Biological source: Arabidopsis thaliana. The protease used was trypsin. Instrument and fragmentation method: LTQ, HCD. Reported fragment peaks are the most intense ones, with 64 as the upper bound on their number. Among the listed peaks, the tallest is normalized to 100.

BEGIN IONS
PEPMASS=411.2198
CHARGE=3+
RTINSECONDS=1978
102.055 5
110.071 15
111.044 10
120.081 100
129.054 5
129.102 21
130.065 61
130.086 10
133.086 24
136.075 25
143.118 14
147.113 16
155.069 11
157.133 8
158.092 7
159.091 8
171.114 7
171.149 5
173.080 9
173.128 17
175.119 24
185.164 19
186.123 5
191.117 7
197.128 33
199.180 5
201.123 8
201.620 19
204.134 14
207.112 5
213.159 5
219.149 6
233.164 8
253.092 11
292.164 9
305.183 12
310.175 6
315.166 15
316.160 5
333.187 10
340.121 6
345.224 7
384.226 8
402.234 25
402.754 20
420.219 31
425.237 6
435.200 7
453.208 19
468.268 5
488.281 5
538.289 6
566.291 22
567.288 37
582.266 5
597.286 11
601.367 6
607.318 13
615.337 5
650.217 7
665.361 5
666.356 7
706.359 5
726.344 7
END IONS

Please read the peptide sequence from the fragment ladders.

Precursor m/z 411.2198 at 3+ works out to 1230.638 Da neutral mass.

y ions in order from the C-terminus, measured from water plus a proton (19.018):
y1 175.119: +156.101 = R
y3 333.187: +158.068 = possibly A + S, or G + T (order not shown)
y4 420.219: +87.032 = S
y5 567.288: +147.069 = F
y6 666.356: +99.068 = V
Difference between MH+ and the last y ion: 565.29 = an unassigned stretch

b ions read from the N-terminal end; the starting point is a proton (1.007):
b2 253.092: +252.085 = possibly D + H (order not shown)
b3 340.121: +87.029 = S
b4 453.208: +113.087 = L/I
b5 566.291: +113.083 = L/I
b6 665.361: +99.070 = V

From these steps alone: <252.085>SLLVFS<158.068>R. L stands for leucine or isoleucine, which have the same mass.

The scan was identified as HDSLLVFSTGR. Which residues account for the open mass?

252.085 = HD (calculated 252.086)
158.068 = TG (calculated 158.069)
Whole peptide: calculated 1230.636 Da, measured 1230.638.

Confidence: very high, 99%
Annotation:
y1+	175.119
y3+	333.187
y4+	420.219
y5+	567.288
y6+	666.356
b2+	253.092
b3+	340.121
b4+	453.208
b5+	566.291
b6+	665.361
y1-NH3+	158.092
y3-NH3+	316.160
b4-H2O+	435.200
imm H	110.071
imm F	120.081